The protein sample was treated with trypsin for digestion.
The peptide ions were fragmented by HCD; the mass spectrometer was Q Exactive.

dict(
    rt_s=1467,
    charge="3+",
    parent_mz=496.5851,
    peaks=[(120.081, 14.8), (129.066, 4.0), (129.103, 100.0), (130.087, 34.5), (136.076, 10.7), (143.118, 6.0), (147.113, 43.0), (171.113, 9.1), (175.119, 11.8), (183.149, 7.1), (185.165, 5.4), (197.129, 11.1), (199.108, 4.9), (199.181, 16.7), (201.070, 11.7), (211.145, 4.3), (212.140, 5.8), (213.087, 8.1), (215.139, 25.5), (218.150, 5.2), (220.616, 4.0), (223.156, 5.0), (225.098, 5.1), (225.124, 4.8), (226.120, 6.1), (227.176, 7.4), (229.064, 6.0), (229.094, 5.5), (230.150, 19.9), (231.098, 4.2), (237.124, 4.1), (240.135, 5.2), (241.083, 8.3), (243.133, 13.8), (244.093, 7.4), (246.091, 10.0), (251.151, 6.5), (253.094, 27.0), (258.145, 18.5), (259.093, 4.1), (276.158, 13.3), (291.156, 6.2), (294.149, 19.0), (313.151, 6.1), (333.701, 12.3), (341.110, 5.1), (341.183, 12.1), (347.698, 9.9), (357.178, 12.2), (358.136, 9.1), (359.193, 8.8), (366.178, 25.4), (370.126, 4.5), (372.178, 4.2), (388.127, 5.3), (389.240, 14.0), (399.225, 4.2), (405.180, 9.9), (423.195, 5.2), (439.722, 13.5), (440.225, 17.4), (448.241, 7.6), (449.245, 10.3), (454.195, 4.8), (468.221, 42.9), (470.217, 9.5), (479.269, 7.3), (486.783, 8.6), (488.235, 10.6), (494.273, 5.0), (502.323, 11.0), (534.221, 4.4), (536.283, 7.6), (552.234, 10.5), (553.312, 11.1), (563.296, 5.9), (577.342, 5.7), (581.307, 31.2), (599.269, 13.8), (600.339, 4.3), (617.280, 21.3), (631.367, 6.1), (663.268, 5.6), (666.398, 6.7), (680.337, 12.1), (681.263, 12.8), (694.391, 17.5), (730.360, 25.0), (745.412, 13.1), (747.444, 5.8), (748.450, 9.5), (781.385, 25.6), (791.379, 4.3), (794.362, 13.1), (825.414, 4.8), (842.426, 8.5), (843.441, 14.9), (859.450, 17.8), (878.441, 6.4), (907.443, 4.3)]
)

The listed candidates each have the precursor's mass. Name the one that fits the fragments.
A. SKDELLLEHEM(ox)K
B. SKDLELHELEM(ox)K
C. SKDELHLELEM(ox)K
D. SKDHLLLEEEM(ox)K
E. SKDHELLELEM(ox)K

D - SKDHLLLEEEM(ox)K.

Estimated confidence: near certain
Fragment matches: {"129.10": "y1-H2O", "130.09": "y1-NH3", "147.11": "y1", "199.11": "b2-NH3", "230.15": "y2-CH4SO", "291.16": "b5^2+", "294.15": "y2", "313.15": "b3-H2O", "347.70": "b6^2+", "359.19": "y3-CH4SO", "366.18": "int. DHL", "372.18": "int. LEE", "405.18": "y3-H2O", "423.20": "y3", "440.23": "a4", "468.22": "b4", "488.24": "y4-CH4SO", "494.27": "int. KDHL", "534.22": "y4-H2O", "552.23": "y4", "553.31": "a5", "563.30": "b5-H2O", "581.31": "b5", "617.28": "y5-CH4SO", "663.27": "y5-H2O", "666.40": "a6", "694.39": "b6", "730.36": "y6-CH4SO", "794.36": "y6", "907.44": "y7"}
Another precursor seems to contribute: MNNELIEK, charge 2, m/z 495.75; its peaks: b2 246.09, y2 276.16, y3 389.24, y4 502.32, y5 631.37, y6 745.41, y7 859.45